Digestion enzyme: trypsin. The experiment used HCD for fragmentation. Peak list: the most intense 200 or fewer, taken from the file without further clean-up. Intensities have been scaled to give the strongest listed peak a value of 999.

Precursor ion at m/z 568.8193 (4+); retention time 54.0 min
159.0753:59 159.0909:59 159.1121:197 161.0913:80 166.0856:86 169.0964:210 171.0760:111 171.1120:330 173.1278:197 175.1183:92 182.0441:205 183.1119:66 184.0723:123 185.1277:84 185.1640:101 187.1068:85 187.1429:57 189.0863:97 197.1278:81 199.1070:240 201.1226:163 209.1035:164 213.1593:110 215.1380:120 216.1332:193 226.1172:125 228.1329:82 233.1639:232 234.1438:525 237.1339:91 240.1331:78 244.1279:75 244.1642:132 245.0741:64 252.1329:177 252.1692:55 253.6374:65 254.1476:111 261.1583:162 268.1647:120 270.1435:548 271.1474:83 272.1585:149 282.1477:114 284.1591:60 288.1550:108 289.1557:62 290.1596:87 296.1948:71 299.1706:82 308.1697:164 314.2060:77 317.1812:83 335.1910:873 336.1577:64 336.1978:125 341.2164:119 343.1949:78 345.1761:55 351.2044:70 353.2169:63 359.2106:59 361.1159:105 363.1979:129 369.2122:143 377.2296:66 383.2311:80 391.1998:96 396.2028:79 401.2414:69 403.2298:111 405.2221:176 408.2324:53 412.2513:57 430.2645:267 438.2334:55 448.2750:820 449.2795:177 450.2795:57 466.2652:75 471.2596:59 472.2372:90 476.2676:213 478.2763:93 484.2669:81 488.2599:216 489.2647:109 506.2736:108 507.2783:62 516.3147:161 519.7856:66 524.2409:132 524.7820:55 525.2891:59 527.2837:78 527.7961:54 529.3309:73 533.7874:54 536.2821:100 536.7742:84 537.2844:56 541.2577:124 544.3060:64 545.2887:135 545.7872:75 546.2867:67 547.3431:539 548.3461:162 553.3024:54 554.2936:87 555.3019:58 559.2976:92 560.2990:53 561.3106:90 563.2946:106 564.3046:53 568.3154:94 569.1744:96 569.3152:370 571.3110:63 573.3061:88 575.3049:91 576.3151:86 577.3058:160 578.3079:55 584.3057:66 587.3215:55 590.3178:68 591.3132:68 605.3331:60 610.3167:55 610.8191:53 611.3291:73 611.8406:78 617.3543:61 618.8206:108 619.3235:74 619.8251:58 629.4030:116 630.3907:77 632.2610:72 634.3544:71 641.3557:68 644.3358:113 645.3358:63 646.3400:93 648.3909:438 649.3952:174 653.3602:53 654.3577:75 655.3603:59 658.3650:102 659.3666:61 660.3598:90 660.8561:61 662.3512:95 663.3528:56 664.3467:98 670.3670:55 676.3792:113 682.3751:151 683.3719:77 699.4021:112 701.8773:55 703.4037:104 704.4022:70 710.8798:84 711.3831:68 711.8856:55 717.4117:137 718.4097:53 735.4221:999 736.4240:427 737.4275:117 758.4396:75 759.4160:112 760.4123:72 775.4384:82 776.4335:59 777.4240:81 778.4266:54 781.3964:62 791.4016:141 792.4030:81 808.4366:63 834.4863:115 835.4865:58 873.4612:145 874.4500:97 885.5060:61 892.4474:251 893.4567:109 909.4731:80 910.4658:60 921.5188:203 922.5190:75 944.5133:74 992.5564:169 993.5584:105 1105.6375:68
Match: TPAVHASLDKFLASVSTVLTSK
Assignment confidence: 50%
Not ruled out: TPAVHASLDKFIASVSTVLTSK (50%)
The I/L forms fit the peaks equally well.
Assignments, assuming the first: int(AS) 159.0753, int(SV-CO) 159.1121, int(ST-CO) 161.0913, int(PA) 169.0964, int(ST-H2O) 171.0760, a2 171.1120, int(SL-CO) 173.1278, int(SL-H2O) 183.1119, int(LA) 185.1277, int(VL-CO) 185.1640, int(SV) 187.1068, int(LT-CO) 187.1429, int(ST) 189.0863, int(LT-H2O) 197.1278, b2 199.1070, int(SL) 201.1226, int(HA) 209.1035, int(VL) 213.1593, int(LT) 215.1380, y2-H2O 216.1332, int(FL-CO) 233.1639, y2 234.1438, int(VH) 237.1339, int(DK) 244.1279, b3-H2O 252.1329, b5^2+ 253.6374, int(ASL-H2O) 254.1476, int(FL) 261.1583, int(PAV) 268.1647, b3 270.1435, b3 iso1 271.1474, int(ASL) 272.1585, int(VST) 288.1550, int(TVL-H2O) 296.1948, int(AVH) 308.1697, int(TVL) 314.2060, y3-H2O 317.1812, y3 335.1910, y3 iso1 336.1978, a4 341.2164, int(ASVS) 345.1761, b4-H2O 351.2044, y7-H2O^2+ 359.2106, b4 369.2122, int(STVL) 401.2414, int(PAVH) 405.2221, y4-H2O 430.2645, y4 448.2750, y4 iso1 449.2795, y4 iso2 450.2795, a5 478.2763, b5-H2O 488.2599, b5-H2O iso1 489.2647, b5 506.2736, b5 iso1 507.2783, y5-H2O 529.3309, y5 547.3431, y5 iso1 548.3461, b6-H2O 559.2976, b6-H2O iso1 560.2990, int(PAVHAS) 563.2946, b11-H2O^2+ 575.3049, b6 577.3058, b6 iso1 578.3079, b11^2+ 584.3057, y6 648.3909, y6 iso1 649.3952, b14-H2O^2+ 710.8798, b14-H2O^2+ iso1 711.3831, b14-H2O^2+ iso2 711.8856, y7-H2O 717.4117, y7-H2O iso1 718.4097, y7 735.4221, y7 iso1 736.4240, y7 iso2 737.4275, b8-H2O 759.4160, b8-H2O iso1 760.4123, b8 777.4240, b8 iso1 778.4266, y8 834.4863, y8 iso1 835.4865, b9 892.4474, b9 iso1 893.4567, y9 921.5188, y9 iso1 922.5190, y10 992.5564, y10 iso1 993.5584, y11 1105.6375